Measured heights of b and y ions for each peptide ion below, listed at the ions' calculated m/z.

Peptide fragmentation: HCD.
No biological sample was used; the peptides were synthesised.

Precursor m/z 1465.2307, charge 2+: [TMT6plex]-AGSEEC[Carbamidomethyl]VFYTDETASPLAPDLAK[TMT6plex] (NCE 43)
| 301.207 | 0.28 | [b1]
| 358.229 | 0.15 | [b2]
| 376.276 | 0.65 | [y1]
| 445.261 | 0.23 | [b3]
| 447.313 | 0.41 | [y2]
| 560.397 | 0.62 | [y3]
| 574.303 | 0.39 | [b4]
| 703.346 | 0.53 | [b5]
| 772.477 | 0.75 | [y5]
| 843.514 | 0.23 | [y6]
| 863.377 | 1.00 | [b6]
| 962.445 | 0.56 | [b7]
| 1053.651 | 0.14 | [y8]
| 1109.513 | 0.42 | [b8]
| 1140.683 | 0.04 | [y9]
| 1272.577 | 0.11 | [b9]
| 1373.625 | 0.04 | [b10]
| 1488.651 | 0.06 | [b11]

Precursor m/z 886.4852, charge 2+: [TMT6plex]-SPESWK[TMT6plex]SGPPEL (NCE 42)
| 261.145 | 0.03 | [y2]
| 317.202 | 1.00 | [b1]
| 358.197 | 0.36 | [y3]
| 414.255 | 0.02 | [b2]
| 455.250 | 0.59 | [y4]
| 512.271 | 0.03 | [y5]
| 543.298 | 0.28 | [b3]
| 587.337 | 0.18 | [b6²⁺]
| 630.330 | 0.32 | [b4]
| 630.853 | 0.18 | [b7²⁺]
| 659.364 | 0.26 | [b8²⁺]
| 707.890 | 0.04 | [b9²⁺]
| 816.409 | 0.13 | [b5]
| 820.938 | 0.03 | [b11²⁺]
| 956.561 | 0.08 | [y7]
| 1142.641 | 0.04 | [y8]
| 1173.667 | 0.02 | [b6]
| 1229.673 | 0.04 | [y9]
| 1260.699 | 0.02 | [b7]
| 1317.720 | 0.02 | [b8]
| 1455.768 | 0.05 | [y11]

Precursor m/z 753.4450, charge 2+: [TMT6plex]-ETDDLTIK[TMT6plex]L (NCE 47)
| 359.213 | 0.53 | [b1]
| 460.260 | 0.11 | [b2]
| 489.360 | 0.34 | [y2]
| 575.287 | 0.37 | [b3]
| 602.444 | 0.08 | [y3]
| 690.314 | 1.00 | [b4]
| 703.492 | 0.08 | [y4]
| 803.398 | 0.20 | [b5]
| 816.576 | 0.04 | [y5]
| 904.446 | 0.13 | [b6]
| 931.603 | 0.02 | [y6]
| 1017.530 | 0.02 | [b7]

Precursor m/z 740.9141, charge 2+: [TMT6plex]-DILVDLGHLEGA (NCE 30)
| 345.197 | 0.03 | [b1]
| 389.203 | 0.03 | [y4]
| 458.281 | 0.02 | [b2]
| 526.262 | 0.05 | [y5]
| 546.816 | 1.00 | [b8²⁺]
| 571.365 | 0.04 | [b3]
| 583.283 | 0.03 | [y6]
| 603.358 | 0.44 | [b9²⁺]
| 667.880 | 0.66 | [b10²⁺]
| 670.434 | 0.05 | [b4]
| 696.390 | 0.21 | [b11²⁺]
| 785.461 | 0.16 | [b5]
| 811.394 | 0.01 | [y8]
| 898.545 | 0.05 | [b6]
| 955.566 | 0.20 | [b7]
| 1092.625 | 0.02 | [b8]

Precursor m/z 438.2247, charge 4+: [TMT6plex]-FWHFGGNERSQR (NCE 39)
| 175.119 | 0.39 | [y1]
| 273.659 | 0.14 | [y4²⁺]
| 303.178 | 0.07 | [y2]
| 338.180 | 0.05 | [y5²⁺]
| 350.692 | 0.11 | [b3²⁺]
| 377.239 | 0.77 | [b1]
| 390.210 | 0.28 | [y3]
| 395.202 | 0.02 | [y6²⁺]
| 396.527 | 0.07 | [y10³⁺]
| 423.712 | 0.07 | [y7²⁺]
| 424.226 | 0.03 | [b4²⁺]
| 452.223 | 0.88 | [y8²⁺]
| 481.248 | 0.01 | [b6²⁺]
| 525.757 | 1.00 | [y9²⁺]
| 538.269 | 0.02 | [b7²⁺]
| 546.311 | 0.02 | [y4]
| 563.318 | 0.28 | [b2]
| 594.287 | 0.11 | [y10²⁺]
| 687.327 | 0.02 | [y11²⁺]
| 700.377 | 0.10 | [b3]
| 903.439 | 0.01 | [y8]

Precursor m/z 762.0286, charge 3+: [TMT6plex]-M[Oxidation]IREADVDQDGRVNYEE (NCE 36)
| 148.060 | 0.17 | [y1]
| 277.103 | 0.05 | [y2]
| 323.699 | 0.03 | [b3²⁺]
| 377.206 | 0.05 | [b1]
| 388.220 | 0.03 | [b4²⁺]
| 423.739 | 0.03 | [b5²⁺]
| 440.166 | 0.07 | [y3]
| 481.252 | 0.67 | [b6²⁺]
| 490.290 | 0.05 | [b2]
| 530.787 | 0.05 | [b7²⁺]
| 588.300 | 0.45 | [b8²⁺]
| 652.329 | 0.08 | [b9²⁺]
| 709.843 | 0.27 | [b10²⁺]
| 738.354 | 0.05 | [b11²⁺]
| 866.400 | 1.00 | [y7]
| 897.898 | 0.06 | [y15²⁺]
| 954.440 | 0.12 | [y16²⁺]
| 981.427 | 0.15 | [y8]
| 1109.486 | 0.46 | [y9]
| 1224.513 | 0.12 | [y10]
| 1323.581 | 0.29 | [y11]

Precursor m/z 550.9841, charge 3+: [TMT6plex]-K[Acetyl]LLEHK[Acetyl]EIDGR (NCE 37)
| 175.119 | 0.13 | [y1]
| 200.642 | 0.04 | [b1²⁺]
| 232.140 | 1.00 | [y2]
| 347.167 | 0.27 | [y3]
| 378.247 | 0.01 | [b4²⁺]
| 380.203 | 0.02 | [y6²⁺]
| 400.276 | 0.30 | [b1]
| 446.776 | 0.15 | [b5²⁺]
| 448.733 | 0.24 | [y7²⁺]
| 460.251 | 0.22 | [y4]
| 513.360 | 0.41 | [b2]
| 531.829 | 0.20 | [b6²⁺]
| 589.294 | 0.44 | [y5]
| 596.350 | 0.21 | [b7²⁺]
| 626.338 | 0.03 | [y10²⁺]
| 626.444 | 0.39 | [b3]
| 652.892 | 0.03 | [b8²⁺]
| 710.406 | 0.11 | [b9²⁺]
| 755.486 | 0.61 | [b4]
| 759.400 | 0.43 | [y6]
| 892.545 | 0.10 | [b5]
| 896.458 | 0.12 | [y7]
| 1025.501 | 0.03 | [y8]

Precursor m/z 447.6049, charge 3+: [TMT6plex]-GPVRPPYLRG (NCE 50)
| 232.140 | 0.07 | [y2]
| 287.192 | 1.00 | [b1]
| 303.174 | 0.01 | [y5²⁺]
| 320.211 | 0.14 | [b4²⁺]
| 345.224 | 0.07 | [y3]
| 351.700 | 0.01 | [y6²⁺]
| 368.737 | 0.13 | [b5²⁺]
| 384.244 | 0.11 | [b2]
| 483.313 | 0.14 | [b3]
| 508.288 | 0.09 | [y4]
| 605.341 | 0.24 | [y5]
| 702.393 | 0.23 | [y6]

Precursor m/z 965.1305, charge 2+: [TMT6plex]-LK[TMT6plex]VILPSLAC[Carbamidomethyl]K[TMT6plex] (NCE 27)
| 343.254 | 0.16 | [b1]
| 376.276 | 0.23 | [y1]
| 536.306 | 0.22 | [y2]
| 607.344 | 0.17 | [y3]
| 697.481 | 0.04 | [b9²⁺]
| 700.512 | 0.29 | [b2]
| 794.007 | 0.24 | [y10²⁺]
| 799.581 | 0.29 | [b3]
| 904.512 | 1.00 | [y6]
| 912.665 | 0.45 | [b4]
| 1017.596 | 0.30 | [y7]
| 1025.749 | 0.79 | [b5]
| 1130.681 | 0.25 | [y8]
| 1229.749 | 0.18 | [y9]
| 1322.918 | 0.06 | [b8]
| 1393.955 | 0.08 | [b9]
| 1587.007 | 0.06 | [y10]

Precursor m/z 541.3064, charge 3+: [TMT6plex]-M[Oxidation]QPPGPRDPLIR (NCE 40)
| 175.119 | 0.42 | [y1]
| 288.203 | 0.03 | [y2]
| 377.206 | 0.03 | [b1]
| 401.287 | 0.01 | [y3]
| 433.764 | 0.02 | [y7²⁺]
| 498.340 | 1.00 | [y4]
| 505.264 | 0.09 | [b2]
| 510.801 | 0.02 | [y9²⁺]
| 559.327 | 0.08 | [y10²⁺]
| 562.790 | 0.04 | [b8²⁺]
| 611.316 | 0.01 | [b9²⁺]
| 613.367 | 0.03 | [y5]
| 623.357 | 0.05 | [y11²⁺]
| 667.858 | 0.02 | [b10²⁺]

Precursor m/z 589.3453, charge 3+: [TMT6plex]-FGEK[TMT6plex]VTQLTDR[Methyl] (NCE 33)
| 189.135 | 1.00 | [y1]
| 304.162 | 0.02 | [y2]
| 377.239 | 0.06 | [b1]
| 405.209 | 0.03 | [y3]
| 434.260 | 0.02 | [b2]
| 460.784 | 0.09 | [b4²⁺]
| 510.318 | 0.14 | [b5²⁺]
| 518.293 | 0.03 | [y4]
| 560.842 | 0.08 | [b6²⁺]
| 563.303 | 0.07 | [b3]
| 602.367 | 0.11 | [y8²⁺]
| 624.871 | 0.17 | [b7²⁺]
| 646.352 | 0.03 | [y5]
| 681.413 | 0.10 | [b8²⁺]
| 695.399 | 0.10 | [y10²⁺]
| 731.937 | 0.07 | [b9²⁺]
| 747.400 | 0.05 | [y6]
| 789.451 | 0.47 | [b10²⁺]
| 846.468 | 0.03 | [y7]

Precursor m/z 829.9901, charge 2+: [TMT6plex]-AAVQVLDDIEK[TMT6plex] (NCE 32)
| 301.207 | 0.59 | [b1]
| 372.244 | 0.90 | [b2]
| 376.276 | 0.79 | [y1]
| 471.313 | 0.96 | [b3]
| 505.318 | 0.40 | [y2]
| 599.371 | 1.00 | [b4]
| 618.402 | 0.92 | [y3]
| 698.440 | 0.72 | [b5]
| 733.429 | 0.77 | [y4]
| 811.524 | 0.36 | [b6]
| 848.456 | 0.47 | [y5]
| 926.551 | 0.54 | [b7]
| 961.540 | 0.68 | [y6]
| 1041.578 | 0.70 | [b8]
| 1060.609 | 0.43 | [y7]
| 1154.662 | 0.19 | [b9]
| 1188.667 | 0.40 | [y8]
| 1283.704 | 0.22 | [b10]
| 1287.736 | 0.25 | [y9]
| 1358.773 | 0.25 | [y10]

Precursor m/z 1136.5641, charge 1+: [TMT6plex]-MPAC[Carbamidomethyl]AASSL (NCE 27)
| 361.211 | 0.77 | [b1]
| 458.263 | 0.04 | [b2]
| 529.301 | 0.20 | [b3]
| 608.271 | 0.03 | [y6]
| 689.331 | 0.27 | [b4]
| 760.368 | 0.43 | [b5]
| 776.361 | 1.00 | [y8]
| 831.405 | 0.57 | [b6]
| 918.438 | 0.42 | [b7]
| 1005.469 | 0.28 | [b8]